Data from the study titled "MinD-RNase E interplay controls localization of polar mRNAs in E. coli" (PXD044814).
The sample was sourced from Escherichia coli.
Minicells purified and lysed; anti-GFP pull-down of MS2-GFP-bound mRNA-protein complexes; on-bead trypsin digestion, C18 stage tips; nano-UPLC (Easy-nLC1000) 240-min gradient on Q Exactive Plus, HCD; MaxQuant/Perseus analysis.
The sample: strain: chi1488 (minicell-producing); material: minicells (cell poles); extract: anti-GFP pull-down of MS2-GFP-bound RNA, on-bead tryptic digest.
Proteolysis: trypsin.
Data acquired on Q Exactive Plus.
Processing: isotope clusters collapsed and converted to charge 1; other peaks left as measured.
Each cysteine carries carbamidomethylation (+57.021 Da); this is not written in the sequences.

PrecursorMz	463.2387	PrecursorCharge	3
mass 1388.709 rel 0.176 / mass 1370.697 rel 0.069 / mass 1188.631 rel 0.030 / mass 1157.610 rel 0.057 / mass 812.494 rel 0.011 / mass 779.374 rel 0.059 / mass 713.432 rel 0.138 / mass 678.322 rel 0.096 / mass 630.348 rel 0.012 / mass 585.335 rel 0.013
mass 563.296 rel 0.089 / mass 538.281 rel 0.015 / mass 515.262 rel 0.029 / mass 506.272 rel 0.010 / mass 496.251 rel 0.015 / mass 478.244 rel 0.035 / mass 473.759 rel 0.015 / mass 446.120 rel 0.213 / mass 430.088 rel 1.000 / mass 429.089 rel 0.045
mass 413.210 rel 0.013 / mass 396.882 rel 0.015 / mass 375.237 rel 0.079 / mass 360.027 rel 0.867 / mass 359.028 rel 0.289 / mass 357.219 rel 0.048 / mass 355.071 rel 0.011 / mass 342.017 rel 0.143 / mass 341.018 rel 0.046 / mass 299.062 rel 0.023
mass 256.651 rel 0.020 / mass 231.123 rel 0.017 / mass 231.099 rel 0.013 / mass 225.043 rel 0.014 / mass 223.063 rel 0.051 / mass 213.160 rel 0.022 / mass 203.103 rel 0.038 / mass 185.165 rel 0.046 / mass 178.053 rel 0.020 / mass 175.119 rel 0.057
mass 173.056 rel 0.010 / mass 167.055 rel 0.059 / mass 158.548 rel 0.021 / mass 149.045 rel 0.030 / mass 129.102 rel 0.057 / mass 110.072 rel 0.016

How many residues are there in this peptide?
Its length is 12 residues.

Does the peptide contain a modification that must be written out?
Negative.

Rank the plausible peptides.
- TEKHLTDGMTVR (99%)

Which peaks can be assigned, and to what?
imm. H (110.072); y1 (175.119); a2 (203.103); b2 (231.099); y3-H2O (357.219); y3 (375.237); b7 2+ (413.210); b4-H2O (478.244); b4 (496.251); y4 (506.272); y9 2+ (515.262); y5 (563.296); y6 (678.322); y7 (779.374); y10 (1157.610)

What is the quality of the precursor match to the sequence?
Using the theoretical m/z of 463.2381, one obtains an error of +1.2 ppm.

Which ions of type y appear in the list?
y1, y3, y4, y5, y6, y7, y9 and y10.

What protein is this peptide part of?
Beta-lactamase (blaTEM-1, Q4AE67), residues 107 to 118.

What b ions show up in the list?
b2, b4 and b7.